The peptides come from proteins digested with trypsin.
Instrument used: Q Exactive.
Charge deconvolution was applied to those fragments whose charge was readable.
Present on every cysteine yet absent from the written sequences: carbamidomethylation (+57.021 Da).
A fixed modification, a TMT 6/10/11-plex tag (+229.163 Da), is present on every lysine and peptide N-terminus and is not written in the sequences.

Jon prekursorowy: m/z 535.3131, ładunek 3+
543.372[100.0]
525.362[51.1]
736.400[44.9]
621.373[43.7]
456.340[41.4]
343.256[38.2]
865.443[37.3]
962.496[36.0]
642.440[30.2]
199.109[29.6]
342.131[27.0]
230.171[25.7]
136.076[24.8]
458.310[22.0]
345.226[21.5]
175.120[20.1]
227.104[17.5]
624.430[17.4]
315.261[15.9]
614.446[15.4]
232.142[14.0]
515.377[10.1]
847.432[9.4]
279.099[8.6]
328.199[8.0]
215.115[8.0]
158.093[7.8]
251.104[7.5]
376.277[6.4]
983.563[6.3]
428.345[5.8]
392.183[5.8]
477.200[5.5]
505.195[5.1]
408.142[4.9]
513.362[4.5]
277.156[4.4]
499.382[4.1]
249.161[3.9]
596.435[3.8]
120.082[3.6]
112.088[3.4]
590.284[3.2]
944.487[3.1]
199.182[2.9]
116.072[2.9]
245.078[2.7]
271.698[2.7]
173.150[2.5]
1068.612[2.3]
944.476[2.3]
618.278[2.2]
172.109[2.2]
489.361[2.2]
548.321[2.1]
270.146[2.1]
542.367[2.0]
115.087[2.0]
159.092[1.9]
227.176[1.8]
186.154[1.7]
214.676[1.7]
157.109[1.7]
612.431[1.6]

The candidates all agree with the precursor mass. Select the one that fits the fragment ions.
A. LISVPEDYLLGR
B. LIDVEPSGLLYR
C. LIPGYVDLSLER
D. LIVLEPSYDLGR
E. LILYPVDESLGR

(A)

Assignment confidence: 99%
Peak annotations:
- 112.088: R-NH3 immonium
- 136.076: Y immonium
- 157.109: y(1)-H2O
- 158.093: y(1)-NH3
- 175.120: y(1)
- 199.109: int(PE-CO)
- 199.182: int(LL-CO)
- 215.115: y(2)-NH3
- 227.104: int(PE)
- 227.176: int(LL)
- 230.171: whole tag
- 232.142: y(2)
- 245.078: int(ED)
- 249.161: int(YL-CO)
- 251.104: int(DY-CO)
- 277.156: int(YL)
- 279.099: int(DY)
- 315.261: a(1)
- 328.199: y(3)-NH3
- 342.131: int(PED)
- 343.256: b(1)
- 345.226: y(3)
- 392.183: int(DYL)
- 408.142: int(EDY)
- 428.345: a(2)
- 456.340: b(2)
- 458.310: y(4)
- 505.195: int(PEDY)
- 515.377: a(3)
- 525.362: b(3)-H2O
- 543.372: b(3)
- 614.446: a(4)
- 618.278: int(PEDYL)
- 621.373: y(5)
- 624.430: b(4)-H2O
- 642.440: b(4)
- 736.400: y(6)
- 847.432: y(7)-H2O
- 865.443: y(7)
- 944.487: y(8)-H2O
- 962.496: y(8)
- 983.563: b(7)